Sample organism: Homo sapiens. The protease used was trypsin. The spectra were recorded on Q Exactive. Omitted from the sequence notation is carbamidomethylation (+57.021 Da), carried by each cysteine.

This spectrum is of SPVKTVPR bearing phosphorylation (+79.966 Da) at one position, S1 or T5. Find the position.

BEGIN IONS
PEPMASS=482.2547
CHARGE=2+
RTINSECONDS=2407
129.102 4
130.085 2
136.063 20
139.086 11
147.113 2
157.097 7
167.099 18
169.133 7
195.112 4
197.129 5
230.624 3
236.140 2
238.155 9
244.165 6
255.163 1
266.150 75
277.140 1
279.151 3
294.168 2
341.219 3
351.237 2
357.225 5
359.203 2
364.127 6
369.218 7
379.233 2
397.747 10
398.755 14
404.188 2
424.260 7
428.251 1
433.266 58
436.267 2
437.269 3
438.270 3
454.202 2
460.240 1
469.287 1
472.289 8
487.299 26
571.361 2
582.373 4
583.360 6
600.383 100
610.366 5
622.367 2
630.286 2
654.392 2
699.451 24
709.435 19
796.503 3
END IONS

Position of the modification: S1. Written out: S(+79.97)PVKTVPR. Evidence: y7^2 at 398.755, y5 at 600.383 and y6 at 699.451. Fits S1. Does not fit T5.

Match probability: 95%
Peak annotations:
internal-PV-CO 169.13
internal-PV 197.13
b3-H3PO4 266.15
b3 364.13
y7^2 398.76
precursor-H3PO4^2 433.27
y4 472.29
y5-H2O 582.37
y5-NH3 583.36
y5 600.38
y6 699.45
y7 796.50